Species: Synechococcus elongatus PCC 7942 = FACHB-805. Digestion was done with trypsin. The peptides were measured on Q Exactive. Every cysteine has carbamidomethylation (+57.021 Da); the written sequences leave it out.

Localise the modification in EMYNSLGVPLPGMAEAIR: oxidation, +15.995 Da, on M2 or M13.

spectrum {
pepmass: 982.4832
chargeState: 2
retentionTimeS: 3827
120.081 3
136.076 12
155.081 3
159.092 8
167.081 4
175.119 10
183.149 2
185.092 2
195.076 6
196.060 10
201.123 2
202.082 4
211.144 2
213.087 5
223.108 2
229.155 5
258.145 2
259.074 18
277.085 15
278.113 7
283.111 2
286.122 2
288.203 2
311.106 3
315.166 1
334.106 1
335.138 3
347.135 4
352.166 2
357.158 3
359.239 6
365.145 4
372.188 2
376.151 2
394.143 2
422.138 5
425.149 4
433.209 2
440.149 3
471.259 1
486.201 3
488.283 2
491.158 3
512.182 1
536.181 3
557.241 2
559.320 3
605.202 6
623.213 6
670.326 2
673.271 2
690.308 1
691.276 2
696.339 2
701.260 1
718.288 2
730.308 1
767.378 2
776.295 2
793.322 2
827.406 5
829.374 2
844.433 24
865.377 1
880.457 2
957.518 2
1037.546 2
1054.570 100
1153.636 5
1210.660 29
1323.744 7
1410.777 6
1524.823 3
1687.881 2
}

Looking at y8 at 844.433, y10 at 1054.570 and y12 at 1210.660, the match is with M2, not with M13. So it is M2: EM(ox)YNSLGVPLPGMAEAIR.

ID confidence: near certain, 99%
Ions assigned:
ion	m/z
immonium Y	136.076
internal PG	155.081
y1	175.119
internal PL-CO	183.149
internal SL	201.123
internal NS	202.082
internal PL	211.144
b2-CH4SO	213.087
internal SLG	258.145
b2-H2O	259.074
b2	277.085
internal YN	278.113
internal M(ox)Y-CO	283.111
internal PGM	286.122
y2	288.203
internal M(ox)Y	311.106
internal NSL	315.166
internal YNS-H2O	347.135
internal PGMA	357.158
y3	359.239
internal YNS	365.145
internal NSLG	372.188
b3-CH4SO	376.151
b3-H2O	422.138
internal M(ox)YN	425.149
b3	440.149
y4-NH3	471.259
internal PGMAE	486.201
y4	488.283
internal M(ox)YNS	512.182
b4-H2O	536.181
internal PGMAEA	557.241
y5	559.320
b5-H2O	623.213
b6-CH4SO	690.308
b7-H2O	793.322
y8-NH3	827.406
y8	844.433
y9	957.518
y10-NH3	1037.546
y10	1054.570
y11	1153.636
y12	1210.660
y13	1323.744
y14	1410.777
y15	1524.823
y16	1687.881